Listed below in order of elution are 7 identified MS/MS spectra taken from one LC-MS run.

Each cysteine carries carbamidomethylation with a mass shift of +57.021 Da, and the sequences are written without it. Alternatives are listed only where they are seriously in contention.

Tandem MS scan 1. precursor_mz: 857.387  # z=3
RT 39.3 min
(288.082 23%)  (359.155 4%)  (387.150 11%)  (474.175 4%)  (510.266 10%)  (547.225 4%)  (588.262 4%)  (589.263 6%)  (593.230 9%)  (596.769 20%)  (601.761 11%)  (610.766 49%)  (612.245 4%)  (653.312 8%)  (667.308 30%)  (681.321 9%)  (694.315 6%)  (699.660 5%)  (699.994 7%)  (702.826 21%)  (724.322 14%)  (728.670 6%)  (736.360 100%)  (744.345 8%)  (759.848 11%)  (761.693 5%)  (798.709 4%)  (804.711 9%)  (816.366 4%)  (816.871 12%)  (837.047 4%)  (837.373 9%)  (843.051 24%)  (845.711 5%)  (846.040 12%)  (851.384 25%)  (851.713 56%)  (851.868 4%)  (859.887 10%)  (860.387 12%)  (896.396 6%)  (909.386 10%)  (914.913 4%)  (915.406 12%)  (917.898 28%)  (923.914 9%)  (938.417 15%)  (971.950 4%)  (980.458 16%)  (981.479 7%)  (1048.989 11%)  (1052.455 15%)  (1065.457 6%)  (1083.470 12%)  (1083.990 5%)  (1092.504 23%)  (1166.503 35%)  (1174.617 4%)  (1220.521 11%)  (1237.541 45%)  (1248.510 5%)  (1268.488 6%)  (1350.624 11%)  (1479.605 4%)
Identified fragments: 510.266 y4+, 736.360 y6+, 851.384 y7+, 938.417 y8+, 1052.455 y9+, 1166.503 y10+, 1237.541 y11+, 1350.624 y12+, 744.345 y13++, 816.366 y15++, 859.887 y16++, 923.914 y17++, 980.458 y18++, 1048.989 y19++, 1092.504 y20++, 728.670 y20+++, 761.693 y21+++, 804.711 y22+++, 288.082 b2+, 387.150 b3+, 724.322 b6+, 1083.470 b10+, 1220.521 b11+, 610.766 b11++, 667.308 b12++, 702.826 b13++, 759.848 b14++, 816.871 b15++, 860.387 b16++, 917.898 b17++, 914.913 y17-H2O++, 915.406 y17-NH3++, 971.950 y18-NH3++, 1083.990 y20-NH3++, 593.230 b5-H2O+, 1065.457 b10-H2O+, 601.761 b11-H2O++, 694.315 b13-NH3++, 851.868 b16-NH3++, 909.386 b17-NH3++, 359.155 a3+, 851.713 prec-NH3+++
Best candidate: [Carbamyl]-DEVSHLQSGSHLANNSDPESTFR (confidence 0.99)
Monoisotopic mass: 2569.1429 Da | Protein match: Protein transport protein Sec16A (SEC16A, O15027) | Stretches of unproven order: G9-S10, P18-E19, S20-R23

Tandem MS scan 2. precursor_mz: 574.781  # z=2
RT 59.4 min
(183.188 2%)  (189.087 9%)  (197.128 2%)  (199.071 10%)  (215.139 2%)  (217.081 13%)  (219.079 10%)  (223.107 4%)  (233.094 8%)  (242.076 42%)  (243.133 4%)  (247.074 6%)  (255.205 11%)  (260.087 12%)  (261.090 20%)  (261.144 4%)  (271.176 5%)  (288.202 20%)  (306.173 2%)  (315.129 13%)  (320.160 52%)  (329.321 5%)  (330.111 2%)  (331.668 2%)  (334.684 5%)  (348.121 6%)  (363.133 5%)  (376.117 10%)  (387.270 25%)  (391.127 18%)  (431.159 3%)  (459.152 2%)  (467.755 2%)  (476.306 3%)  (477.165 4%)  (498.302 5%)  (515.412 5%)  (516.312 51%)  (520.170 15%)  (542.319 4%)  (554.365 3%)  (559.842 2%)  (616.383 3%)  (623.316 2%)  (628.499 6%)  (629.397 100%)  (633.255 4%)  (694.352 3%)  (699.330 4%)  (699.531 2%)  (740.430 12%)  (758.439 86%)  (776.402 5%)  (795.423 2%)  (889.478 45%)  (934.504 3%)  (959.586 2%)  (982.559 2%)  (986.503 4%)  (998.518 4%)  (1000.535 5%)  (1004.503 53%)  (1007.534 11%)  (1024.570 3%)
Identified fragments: 288.202 y2+, 387.270 y3+, 516.312 y4+, 629.397 y5+, 758.439 y6+, 889.478 y7+, 1004.503 y8+, 260.087 b2+, 391.127 b3+, 520.170 b4+, 633.255 b5+, 271.176 y2-NH3+, 498.302 y4-H2O+, 740.430 y6-H2O+, 986.503 y8-H2O+, 242.076 b2-H2O+, 363.133 a3+, 215.139 int EL-CO, 219.079 int DM-CO, 233.094 int ME-CO, 243.133 int EL, 247.074 int DM, 261.090 int ME, 376.117 int DME
Best candidate: [Carbamyl]-TDMELEVLR (confidence 0.99)
Monoisotopic mass: 1147.5543 Da | Protein match: Xaa-Pro dipeptidase (PEPD, P12955) | Stretches of unproven order: L8-R9

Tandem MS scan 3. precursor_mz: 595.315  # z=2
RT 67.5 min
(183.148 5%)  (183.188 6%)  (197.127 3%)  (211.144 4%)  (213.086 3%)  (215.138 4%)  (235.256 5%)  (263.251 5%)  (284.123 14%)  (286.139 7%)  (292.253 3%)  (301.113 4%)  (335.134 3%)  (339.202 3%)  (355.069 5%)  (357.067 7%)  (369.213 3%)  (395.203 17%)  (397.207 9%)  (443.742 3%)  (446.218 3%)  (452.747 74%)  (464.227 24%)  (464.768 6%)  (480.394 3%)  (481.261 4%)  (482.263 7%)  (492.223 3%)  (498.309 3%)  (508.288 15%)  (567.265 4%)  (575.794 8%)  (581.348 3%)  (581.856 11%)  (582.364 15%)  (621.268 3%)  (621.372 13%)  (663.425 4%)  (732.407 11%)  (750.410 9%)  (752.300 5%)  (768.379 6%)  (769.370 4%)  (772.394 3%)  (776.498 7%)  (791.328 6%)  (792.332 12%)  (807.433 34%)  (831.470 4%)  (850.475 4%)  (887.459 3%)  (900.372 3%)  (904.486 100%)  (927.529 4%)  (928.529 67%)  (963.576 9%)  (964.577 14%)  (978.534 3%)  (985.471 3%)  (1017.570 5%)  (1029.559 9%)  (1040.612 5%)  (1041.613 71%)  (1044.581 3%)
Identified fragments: 395.203 y3+, 508.288 y4+, 621.372 y5+, 750.410 y6+, 807.433 y7+, 904.486 y8+, 452.747 y8++, 1017.570 y9+, 286.139 b2+, 732.407 y6-H2O+, 887.459 y8-NH3+, 443.742 y8-H2O++, 183.148 int LP-CO, 211.144 int LP, 284.123 int PGE, 397.207 int LPGE
Best candidate: [Carbamyl]-ELPGELLGYR (confidence 0.99)
Monoisotopic mass: 1188.6139 Da | Protein match: Receptor-type tyrosine-protein phosphatase F (PTPRF, P10586) | Stretches of unproven order: G8-R10

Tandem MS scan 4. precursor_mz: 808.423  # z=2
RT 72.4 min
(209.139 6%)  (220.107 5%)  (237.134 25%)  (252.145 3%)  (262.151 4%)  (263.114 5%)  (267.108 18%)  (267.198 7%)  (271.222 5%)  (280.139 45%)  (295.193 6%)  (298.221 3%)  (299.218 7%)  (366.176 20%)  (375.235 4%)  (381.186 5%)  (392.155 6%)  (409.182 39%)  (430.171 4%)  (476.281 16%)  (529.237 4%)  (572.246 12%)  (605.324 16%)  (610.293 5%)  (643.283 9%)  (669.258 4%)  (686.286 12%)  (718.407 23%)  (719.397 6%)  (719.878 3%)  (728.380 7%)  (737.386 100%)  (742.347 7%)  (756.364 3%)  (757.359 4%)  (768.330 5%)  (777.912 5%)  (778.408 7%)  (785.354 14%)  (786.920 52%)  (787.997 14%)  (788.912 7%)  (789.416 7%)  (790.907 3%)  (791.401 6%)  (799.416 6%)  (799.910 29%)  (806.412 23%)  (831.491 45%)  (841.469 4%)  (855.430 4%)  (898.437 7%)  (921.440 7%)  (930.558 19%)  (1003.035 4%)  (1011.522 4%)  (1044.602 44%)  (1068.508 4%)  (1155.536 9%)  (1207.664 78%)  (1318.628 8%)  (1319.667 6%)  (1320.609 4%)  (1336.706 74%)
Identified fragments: 262.151 y2+, 375.235 y3+, 476.281 y4+, 605.324 y5+, 718.407 y6+, 831.491 y7+, 930.558 y8+, 1044.602 y9+, 1207.664 y10+, 1336.706 y11+, 737.386 y12++, 280.139 b2+, 409.182 b3+, 572.246 b4+, 686.286 b5+, 785.354 b6+, 898.437 b7+, 1011.522 b8+, 728.380 y12-H2O++, 669.258 b5-NH3+, 768.330 b6-NH3+, 252.145 a2+, 381.186 a3+, 757.359 a6+, 799.416 prec-H2O++, 799.910 prec-NH3++, 267.108 int HE, 430.171 int HEY
Best candidate: [Carbamyl]-VHEYNVLLETLSR (confidence 0.99)
Monoisotopic mass: 1614.8366 Da | Protein match: Alpha-2-macroglobulin receptor-associated protein (LRPAP1, P30533) | Stretches of unproven order: S12-R13

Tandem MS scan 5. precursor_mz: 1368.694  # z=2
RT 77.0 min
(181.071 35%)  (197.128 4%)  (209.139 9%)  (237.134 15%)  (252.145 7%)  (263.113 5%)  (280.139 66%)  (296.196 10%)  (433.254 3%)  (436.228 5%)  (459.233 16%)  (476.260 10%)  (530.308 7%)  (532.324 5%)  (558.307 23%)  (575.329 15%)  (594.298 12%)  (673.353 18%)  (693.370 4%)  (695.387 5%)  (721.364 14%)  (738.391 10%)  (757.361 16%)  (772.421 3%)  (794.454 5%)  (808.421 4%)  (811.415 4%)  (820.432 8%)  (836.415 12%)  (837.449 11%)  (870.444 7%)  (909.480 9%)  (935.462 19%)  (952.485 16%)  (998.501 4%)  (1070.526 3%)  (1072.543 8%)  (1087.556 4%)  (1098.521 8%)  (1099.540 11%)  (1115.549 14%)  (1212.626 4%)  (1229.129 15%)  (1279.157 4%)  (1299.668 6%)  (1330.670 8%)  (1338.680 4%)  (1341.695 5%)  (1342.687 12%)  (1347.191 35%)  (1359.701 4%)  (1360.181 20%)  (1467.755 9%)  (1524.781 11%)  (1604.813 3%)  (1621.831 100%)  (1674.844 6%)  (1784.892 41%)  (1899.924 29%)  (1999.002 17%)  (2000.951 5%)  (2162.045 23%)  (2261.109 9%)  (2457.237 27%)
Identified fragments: 436.228 y3+, 594.298 y5+, 757.361 y6+, 870.444 y7+, 998.501 y8+, 1099.540 y9+, 1299.668 y11+, 1467.755 y13+, 1524.781 y14+, 1621.831 y15+, 811.415 y15++, 1784.892 y16+, 1899.924 y17+, 1999.002 y18+, 2162.045 y19+, 2261.109 y20+, 2457.237 y22+, 1229.129 y22++, 181.071 b1+, 280.139 b2+, 476.260 b4+, 575.329 b5+, 738.391 b6+, 952.485 b8+, 1115.549 b9+, 1604.813 y15-NH3+, 252.145 a2+, 1087.556 a9+, 1360.181 prec-NH3++, 197.128 int VP, 296.196 int VPV, 673.353 int PVVYVD
Best candidate: [Carbamyl]-HVPVVYVDYPGPASLTQIYGTFNR (confidence 0.99)
Monoisotopic mass: 2735.3708 Da | Protein match: Cytoplasmic dynein 1 heavy chain 1 (DYNC1H1, Q14204) | Stretches of unproven order: P3-V4, P12-A13, S14-L15, G20-T21, F22-R24

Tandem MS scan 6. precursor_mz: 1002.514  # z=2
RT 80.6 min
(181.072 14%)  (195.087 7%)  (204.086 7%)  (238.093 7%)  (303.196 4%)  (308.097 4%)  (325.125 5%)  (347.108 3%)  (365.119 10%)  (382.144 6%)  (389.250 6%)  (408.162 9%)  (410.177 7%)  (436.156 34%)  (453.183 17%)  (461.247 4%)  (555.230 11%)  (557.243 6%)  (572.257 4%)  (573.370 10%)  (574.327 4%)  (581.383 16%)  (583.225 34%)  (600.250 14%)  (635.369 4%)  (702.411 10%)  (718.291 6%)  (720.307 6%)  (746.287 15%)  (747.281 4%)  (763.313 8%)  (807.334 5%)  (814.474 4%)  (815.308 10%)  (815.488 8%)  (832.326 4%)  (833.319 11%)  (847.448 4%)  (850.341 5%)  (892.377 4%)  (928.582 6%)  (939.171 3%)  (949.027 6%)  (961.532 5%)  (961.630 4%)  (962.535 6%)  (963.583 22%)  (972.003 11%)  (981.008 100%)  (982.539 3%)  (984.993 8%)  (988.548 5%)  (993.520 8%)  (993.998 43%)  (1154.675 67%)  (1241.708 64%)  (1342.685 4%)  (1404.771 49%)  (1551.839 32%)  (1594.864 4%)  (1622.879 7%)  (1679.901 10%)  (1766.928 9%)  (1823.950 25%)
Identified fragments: 389.250 y3+, 573.370 y5+, 702.411 y6+, 928.582 y8+, 1154.675 y10+, 1241.708 y11+, 1404.771 y12+, 1551.839 y13+, 1622.879 y14+, 1679.901 y15+, 1766.928 y16+, 1823.950 y17+, 181.072 b1+, 238.093 b2+, 325.125 b3+, 382.144 b4+, 453.183 b5+, 600.250 b6+, 763.313 b7+, 850.341 b8+, 572.257 a6+, 993.998 prec-NH3++
Best candidate: [Carbamyl]-HGSGAFYSPELLEALTLR (confidence 0.99)
Monoisotopic mass: 2003.0112 Da | Protein match: Protein KTI12 homolog (KTI12, Q96EK9) | Stretches of unproven order: P9-E10, A14-L15, T16-R18

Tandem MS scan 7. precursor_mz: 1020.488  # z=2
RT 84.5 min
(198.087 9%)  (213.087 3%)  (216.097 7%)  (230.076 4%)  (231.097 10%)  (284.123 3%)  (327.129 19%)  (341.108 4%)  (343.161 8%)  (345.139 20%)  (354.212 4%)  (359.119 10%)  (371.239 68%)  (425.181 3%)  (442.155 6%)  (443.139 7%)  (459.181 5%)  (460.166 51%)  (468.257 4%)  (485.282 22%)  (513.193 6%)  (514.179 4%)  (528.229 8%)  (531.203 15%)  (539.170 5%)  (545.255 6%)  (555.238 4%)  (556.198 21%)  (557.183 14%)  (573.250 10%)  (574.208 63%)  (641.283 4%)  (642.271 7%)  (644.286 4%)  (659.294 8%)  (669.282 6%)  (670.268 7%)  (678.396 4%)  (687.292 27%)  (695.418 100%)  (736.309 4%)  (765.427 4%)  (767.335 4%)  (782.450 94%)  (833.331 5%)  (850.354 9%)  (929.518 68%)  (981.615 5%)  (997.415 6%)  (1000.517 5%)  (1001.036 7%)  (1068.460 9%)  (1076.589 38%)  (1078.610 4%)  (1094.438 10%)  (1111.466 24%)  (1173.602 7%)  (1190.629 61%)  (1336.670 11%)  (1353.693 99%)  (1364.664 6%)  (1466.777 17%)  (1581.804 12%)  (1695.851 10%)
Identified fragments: 371.239 y3+, 485.282 y4+, 695.418 y6+, 782.450 y7+, 929.518 y8+, 1076.589 y9+, 1190.629 y10+, 1353.693 y11+, 1466.777 y12+, 1581.804 y13+, 1695.851 y14+, 216.097 b2+, 345.139 b3+, 459.181 b4+, 574.208 b5+, 687.292 b6+, 850.354 b7+, 1111.466 b9+, 354.212 y3-NH3+, 468.257 y4-NH3+, 678.396 y6-NH3+, 765.427 y7-NH3+, 1173.602 y10-NH3+, 1336.670 y11-NH3+, 198.087 b2-H2O+, 327.129 b3-H2O+, 442.155 b4-NH3+, 556.198 b5-H2O+, 557.183 b5-NH3+, 669.282 b6-H2O+, 670.268 b6-NH3+, 833.331 b7-NH3+, 1094.438 b9-NH3+, 659.294 a6+, 213.087 int TE-H2O, 230.076 int ND, 231.097 int TE, 341.108 int END-H2O, 343.161 int NDI, 359.119 int END, 425.181 int YNF, 460.166 int TEND
Best candidate: [Carbamyl]-ATENDIYNFFSPLNPVR (confidence 0.99)
Monoisotopic mass: 2038.9749 Da | Stretches of unproven order: A1-T2, P12-L13, P15-R17

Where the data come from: Sample origin: Homo sapiens. Experimental condition: strain: BT-474; material: cultured breast cancer cells; extract: full proteome, hydrophilic strong anion exchange fractionation; fraction: 15. For digestion, trypsin was used. Fragmentation: HCD.